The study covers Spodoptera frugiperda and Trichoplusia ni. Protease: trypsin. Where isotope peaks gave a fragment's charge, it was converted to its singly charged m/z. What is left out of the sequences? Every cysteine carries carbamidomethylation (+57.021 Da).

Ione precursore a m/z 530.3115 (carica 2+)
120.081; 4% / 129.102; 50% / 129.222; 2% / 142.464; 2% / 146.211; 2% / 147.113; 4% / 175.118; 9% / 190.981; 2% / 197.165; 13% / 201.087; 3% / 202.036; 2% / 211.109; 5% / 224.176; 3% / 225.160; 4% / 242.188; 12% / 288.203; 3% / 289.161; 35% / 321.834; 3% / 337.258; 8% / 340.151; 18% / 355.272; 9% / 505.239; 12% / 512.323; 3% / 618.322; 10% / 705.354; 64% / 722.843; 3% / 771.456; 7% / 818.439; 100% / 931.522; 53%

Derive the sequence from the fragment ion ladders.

Given a precursor m/z of 530.3115 and a charge of 2+, the neutral mass equals 1058.608 Da.

y series read C-terminus first; origin at water plus a proton (19.018):
y1 175.118: +156.100 = R
y2 289.161: +114.043 = N
y4 505.239: +216.078 = tentatively D + T, or E + S, order unknown
y5 618.322: +113.083 = L/I
y6 705.354: +87.032 = S
y7 818.439: +113.085 = L/I
y8 931.522: +113.083 = L/I
Subtracting the last y ion from MH+: 128.09 = K

b ladder from the N-terminus, baseline proton = 1.007:
b2 242.188: +241.181 = tentatively K + L/I, order unknown
b3 355.272: +113.084 = L/I
b(n) 771.456: +416.184 = a stretch of undetermined residues
Taking water and the last b ion from MH+ leaves 270.15 = tentatively N + R, order unknown

From these steps alone: KLLSL<216.078>NR. Mass does not tell L from I, so L stands for either.

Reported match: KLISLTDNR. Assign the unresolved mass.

- TD: calculated 216.075, observed 216.078
Calculated mass 1058.608 Da; observed 1058.608 Da.

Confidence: almost certain, 99%
Peak identities: 175.12 is y1, 224.18 is b2-H2O, 225.16 is b2-NH3, 242.19 is b2, 289.16 is y2, 337.26 is b3-H2O, 355.27 is b3, 505.24 is y4, 618.32 is y5, 705.35 is y6, 771.46 is b7, 818.44 is y7, 931.52 is y8